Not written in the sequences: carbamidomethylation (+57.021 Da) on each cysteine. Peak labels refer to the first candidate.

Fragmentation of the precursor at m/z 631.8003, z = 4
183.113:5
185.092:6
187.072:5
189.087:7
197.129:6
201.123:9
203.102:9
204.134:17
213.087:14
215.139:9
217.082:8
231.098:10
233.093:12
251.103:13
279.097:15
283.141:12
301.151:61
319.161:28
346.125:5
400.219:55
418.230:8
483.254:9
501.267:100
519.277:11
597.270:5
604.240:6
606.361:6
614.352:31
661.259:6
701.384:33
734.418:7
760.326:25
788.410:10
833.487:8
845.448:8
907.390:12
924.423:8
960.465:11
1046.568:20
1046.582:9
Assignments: 204.134 = y2; 301.151 = y3; 400.219 = y4; 501.267 = y5; 614.352 = y6; 701.384 = y7; 788.410 = y8; 960.465 = y10; 279.097 = b2; 604.240 = b5; 661.259 = b6; 760.326 = b7; 907.390 = b8; 283.141 = y3-H2O; 483.254 = y5-H2O; 251.103 = a2; 183.113 = internal-SL-H2O; 187.072 = internal-GE; 189.087 = internal-ST; 197.129 = internal-IT-H2O; 201.123 = internal-SL; 203.102 = internal-TE-CO; 213.087 = internal-TE-H2O; 215.139 = internal-IT; 231.098 = internal-TE; 346.125 = internal-TED
Top hit: YDSTHGVFKGEITEDGSSLTVN(-nh3)GK (moderate)
Precursor neutral mass: 2523.172 Da

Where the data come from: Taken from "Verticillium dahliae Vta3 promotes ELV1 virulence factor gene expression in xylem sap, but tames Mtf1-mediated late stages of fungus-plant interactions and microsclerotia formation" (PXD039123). Organism(s): Verticillium dahliae JR2. Conditions of this sample: strain: JR2; material: mycelium; medium: potato dextrose medium; time: 5 days growth; extract: GFP-Trap pull-down eluate. Enzymatic digestion was performed using trypsin. These spectra were measured on Q Exactive HF. Fragment m/z values are singly charged equivalents where a charge could be assigned, and as recorded otherwise.